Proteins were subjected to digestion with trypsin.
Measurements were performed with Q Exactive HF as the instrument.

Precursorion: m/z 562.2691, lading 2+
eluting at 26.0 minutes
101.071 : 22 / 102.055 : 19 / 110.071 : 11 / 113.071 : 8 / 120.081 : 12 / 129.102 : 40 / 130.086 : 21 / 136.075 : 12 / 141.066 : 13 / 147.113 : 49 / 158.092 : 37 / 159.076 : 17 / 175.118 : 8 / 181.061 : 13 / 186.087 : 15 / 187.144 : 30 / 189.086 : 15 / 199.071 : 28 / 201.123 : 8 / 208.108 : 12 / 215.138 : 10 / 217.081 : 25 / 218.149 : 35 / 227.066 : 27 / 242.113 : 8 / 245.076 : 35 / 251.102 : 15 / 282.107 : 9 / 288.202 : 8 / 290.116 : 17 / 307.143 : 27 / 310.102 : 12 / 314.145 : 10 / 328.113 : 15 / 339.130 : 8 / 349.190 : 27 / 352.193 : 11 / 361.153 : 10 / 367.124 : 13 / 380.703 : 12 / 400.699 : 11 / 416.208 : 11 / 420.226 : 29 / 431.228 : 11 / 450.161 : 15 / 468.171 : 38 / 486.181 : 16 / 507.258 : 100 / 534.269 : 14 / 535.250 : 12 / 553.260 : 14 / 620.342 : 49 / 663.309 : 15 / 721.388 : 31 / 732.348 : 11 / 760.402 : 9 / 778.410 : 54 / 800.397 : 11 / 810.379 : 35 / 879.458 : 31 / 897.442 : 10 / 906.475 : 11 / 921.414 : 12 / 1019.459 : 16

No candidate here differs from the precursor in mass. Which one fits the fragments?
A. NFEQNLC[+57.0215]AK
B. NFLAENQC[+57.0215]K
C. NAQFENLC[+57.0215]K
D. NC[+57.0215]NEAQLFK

It is C, NAQFENLC[+57.0215]K. The matched b and y ions number 2 for A, 2 for B, 8 for C and 1 for D.

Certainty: highly likely, 90%
Explained peaks:
147.113,y1+
307.143,y2+
420.226,y3+
534.269,y4+
663.309,y5+
810.379,y6+
186.087,b2+
314.145,b3+
129.102,y1-H2O+
130.086,y1-NH3+
290.116,y2-NH3+
921.414,y7-NH3+
158.092,a2+
553.260,precursor-H2O++
101.071,imm. Q
102.055,imm. E
120.081,imm. F